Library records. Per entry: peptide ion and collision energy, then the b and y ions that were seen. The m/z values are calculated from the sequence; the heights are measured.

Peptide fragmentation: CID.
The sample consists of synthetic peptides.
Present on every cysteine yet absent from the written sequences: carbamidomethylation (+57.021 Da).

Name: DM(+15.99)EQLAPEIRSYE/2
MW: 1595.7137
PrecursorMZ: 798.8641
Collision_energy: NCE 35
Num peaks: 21
263.070 20 b2
392.112 20 b3
520.171 50 b4
539.282 20 y9²⁺
554.257 190 y4
600.290 20 b10²⁺
633.255 200 b5
643.806 20 b11²⁺
667.341 70 y5
704.292 559 b6
725.338 200 b12²⁺
741.351 10 y12²⁺
893.436 999 y7
930.387 30 b8
964.473 330 y8
1043.471 150 b9
1077.557 90 y9
1199.573 50 b10
1205.616 30 y10
1286.604 20 b11
1334.659 20 y11

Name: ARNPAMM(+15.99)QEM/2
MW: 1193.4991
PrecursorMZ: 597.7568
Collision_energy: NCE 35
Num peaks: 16
228.146 30 b2
279.101 20 y2
342.188 100 b3
407.159 50 y3
458.710 70 b8²⁺
510.278 190 b5
523.231 999 b9²⁺
554.195 160 y4
562.238 20 y9²⁺
641.319 250 b6
685.235 110 y5
788.354 130 b7
853.325 90 y7
916.413 110 b8
967.368 50 y8
1045.455 50 b9

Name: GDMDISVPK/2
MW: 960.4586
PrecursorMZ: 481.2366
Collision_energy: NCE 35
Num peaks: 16
147.113 30 y1
173.056 70 b2
244.166 999 y2
304.096 80 b3
343.234 230 y3
395.212 669 y7²⁺
419.123 120 b4
430.266 480 y4
452.726 70 y8²⁺
532.207 300 b5
543.350 270 y5
619.239 190 b6
658.377 470 y6
718.308 669 b7
789.417 340 y7
815.360 40 b8

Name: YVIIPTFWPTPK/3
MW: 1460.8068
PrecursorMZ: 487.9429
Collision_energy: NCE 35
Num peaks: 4
263.139 999 b2
442.266 250 y4
600.345 500 y10²⁺
834.476 250 b7

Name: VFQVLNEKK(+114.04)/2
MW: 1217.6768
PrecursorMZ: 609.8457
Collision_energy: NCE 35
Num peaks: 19
247.144 180 b2
261.156 170 y1
373.214 30 y5²⁺
375.203 569 b3
389.251 210 y2
422.748 40 y6²⁺
474.271 320 b4
479.771 30 b8²⁺
486.777 390 y7²⁺
518.293 170 y3
560.311 250 y8²⁺
587.355 400 b5
632.336 839 y4
701.398 80 b6
745.420 999 y5
830.441 90 b7
844.489 669 y6
958.536 80 b8
972.547 270 y7

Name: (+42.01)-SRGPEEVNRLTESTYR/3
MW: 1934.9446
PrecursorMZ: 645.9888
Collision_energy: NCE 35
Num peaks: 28
286.151 110 b2
338.182 50 y2
343.172 40 b3
399.193 10 b7²⁺
439.230 30 y3
440.225 30 b4
456.215 10 b8²⁺
513.272 50 y8²⁺
526.262 500 y4
534.265 220 b9²⁺
569.268 350 b5
570.294 160 y9²⁺
590.807 60 b10²⁺
619.828 909 y10²⁺
655.305 100 y5
684.349 629 y11²⁺
698.310 430 b6
705.852 460 b12²⁺
748.871 150 y12²⁺
756.352 330 y6
797.379 420 b7
799.892 170 b14²⁺
825.908 999 y14²⁺
869.436 280 y7
881.424 360 b15²⁺
903.958 20 y15²⁺
911.422 50 b8
1025.537 20 y8

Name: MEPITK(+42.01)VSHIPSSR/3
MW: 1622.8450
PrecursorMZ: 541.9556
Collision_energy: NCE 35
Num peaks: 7
261.090 110 b2
446.236 30 y4
533.273 10 b9²⁺
577.320 30 y10²⁺
633.862 10 y11²⁺
682.388 999 y12²⁺
746.910 30 y13²⁺

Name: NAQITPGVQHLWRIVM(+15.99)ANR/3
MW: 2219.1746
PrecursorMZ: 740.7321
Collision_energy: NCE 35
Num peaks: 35
303.655 40 y5²⁺
314.146 110 b3
427.230 70 b4
438.248 20 y7²⁺
507.234 10 y4
523.773 10 b10²⁺
528.278 60 b5
531.287 30 y8²⁺
580.315 20 b11²⁺
587.829 20 y9²⁺
606.303 30 y5
625.330 30 b6
656.359 40 y10²⁺
673.354 440 b12²⁺
682.352 60 b7
719.387 230 y6
720.388 120 y11²⁺
751.405 20 b13²⁺
769.922 20 y12²⁺
781.420 30 b8
798.433 50 y13²⁺
807.947 30 b14²⁺
846.959 899 y14²⁺
857.481 30 b15²⁺
875.488 60 y7
897.483 999 y15²⁺
909.479 10 b9
930.999 30 b16²⁺
954.025 729 y16²⁺
966.517 30 b17²⁺
1018.055 240 y17²⁺
1023.539 20 b18²⁺
1046.538 50 b10
1053.573 20 y18²⁺
1061.567 10 y8

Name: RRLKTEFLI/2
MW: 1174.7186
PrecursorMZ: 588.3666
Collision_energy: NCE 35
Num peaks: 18
245.186 20 y2
277.698 20 b4²⁺
313.210 40 b2
328.222 20 b5²⁺
375.723 20 y6²⁺
392.254 20 y3
392.743 370 b6²⁺
426.294 40 b3
466.277 140 b7²⁺
510.316 130 y8²⁺
522.819 999 b8²⁺
554.389 70 b4
622.345 20 y5
750.440 70 y6
863.524 20 y7
931.547 30 b7
1019.625 20 y8
1044.631 10 b8

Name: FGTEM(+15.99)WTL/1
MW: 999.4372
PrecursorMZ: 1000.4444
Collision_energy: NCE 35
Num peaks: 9
306.145 60 b3
435.187 120 b4
566.264 260 y4
582.223 340 b5
695.307 40 y5
768.302 939 b6
796.355 60 y6
853.376 140 y7
869.350 999 b7